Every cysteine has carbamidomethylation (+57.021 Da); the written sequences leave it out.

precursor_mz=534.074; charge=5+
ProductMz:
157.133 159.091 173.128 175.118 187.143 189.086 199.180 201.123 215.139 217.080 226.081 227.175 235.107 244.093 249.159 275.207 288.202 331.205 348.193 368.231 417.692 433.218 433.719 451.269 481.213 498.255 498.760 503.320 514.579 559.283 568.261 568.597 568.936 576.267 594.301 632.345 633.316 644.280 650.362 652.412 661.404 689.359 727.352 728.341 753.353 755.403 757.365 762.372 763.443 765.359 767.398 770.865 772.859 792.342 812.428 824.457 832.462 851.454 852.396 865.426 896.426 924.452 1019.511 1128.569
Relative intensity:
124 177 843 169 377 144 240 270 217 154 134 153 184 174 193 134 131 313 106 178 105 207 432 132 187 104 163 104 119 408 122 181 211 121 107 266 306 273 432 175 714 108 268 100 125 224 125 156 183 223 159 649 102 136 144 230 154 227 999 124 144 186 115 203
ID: LLHQTGLSLYSTSHGFYEEEVKK, probability 0.99
Explained intensity: 33%
Bond coverage: 11 of 22
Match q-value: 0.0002
From protein: Ethylmalonyl-CoA decarboxylase (ECHDC1, Q9NTX5)
Organism: Homo sapiens
Peaks accounted for: a2 199.180 | b2 227.175 | y2 275.207 | y4 503.320 | y14+++ 568.597 | y14+++ isotope 568.936 | b6-H2O 632.345 | y10++ 633.316 | b6 650.362 | y12++ 727.352 | b7 763.443 | y13++ 770.865 | b8-H2O 832.462 | y14++ 852.396 | y7 924.452 | y9 1128.569

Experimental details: Organism(s): Homo sapiens. Conditions of this sample: material: retinal pigment epithelium, organelle-enriched fraction; clinical group: early AMD (Minnesota Grading System stage 2). Proteolytic enzyme: trypsin. Note that the instrument was Orbitrap Fusion Lumos.